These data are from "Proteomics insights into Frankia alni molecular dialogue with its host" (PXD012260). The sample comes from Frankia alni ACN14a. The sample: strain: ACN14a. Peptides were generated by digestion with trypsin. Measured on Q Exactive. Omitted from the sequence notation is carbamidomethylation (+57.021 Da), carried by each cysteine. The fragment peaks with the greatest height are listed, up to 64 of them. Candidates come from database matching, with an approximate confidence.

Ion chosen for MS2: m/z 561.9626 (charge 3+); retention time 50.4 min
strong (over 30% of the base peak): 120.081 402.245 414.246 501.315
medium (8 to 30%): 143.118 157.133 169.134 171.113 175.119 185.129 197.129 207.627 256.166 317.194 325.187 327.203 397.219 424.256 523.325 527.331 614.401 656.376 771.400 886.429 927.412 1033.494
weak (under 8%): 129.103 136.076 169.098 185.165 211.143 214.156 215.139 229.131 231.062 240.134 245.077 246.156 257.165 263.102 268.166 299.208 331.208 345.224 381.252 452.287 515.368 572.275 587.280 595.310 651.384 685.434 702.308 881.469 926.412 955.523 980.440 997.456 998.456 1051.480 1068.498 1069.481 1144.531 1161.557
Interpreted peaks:
* 175.119 = y1 +R
* 246.156 = y2 +A
* 317.194 = y3 +A
* 414.246 = y4 +P
* 207.627 = y4²⁺
* 527.331 = y5 +L
* 656.376 = y6 +E
* 771.400 = y7 +D
* 886.429 = y8 +D
* 1033.494 = y9 +F
* 1161.557 = y10 +Q
* 185.129 = b2 +LA
* 256.166 = b3 +A
* 327.203 = b4 +A
* 424.256 = b5 +P
* 523.325 = b6 +V
* 651.384 = b7 +Q
* 229.131 = y2-NH3
* 397.219 = y4-NH3
* 1144.531 = y10-NH3
* 572.275 = y10-H2O²⁺
* 157.133 = a2
* 299.208 = a4
* 169.098 = int AP
* 169.134 = int PV-CO
* 197.129 = int PV
* 211.143 = int LP
* 231.062 = int DD
* 240.134 = int AAP
* 245.077 = int DE
* 263.102 = int FD
* 268.166 = int APV
* 325.187 = int PVQ
* 587.280 = int PVQFD
* 702.308 = int PVQFDD
* 120.081 = imm F
Shortlist: {"LAAAPVQFDDELPAAR": 0.99}
Modifications: none
Formula: C75H118N20O24
Calculated mass: 1682.8628 Da
Backbone bonds with an ion: 14 of 15
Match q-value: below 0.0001
Stretches of unproven order: L1-A2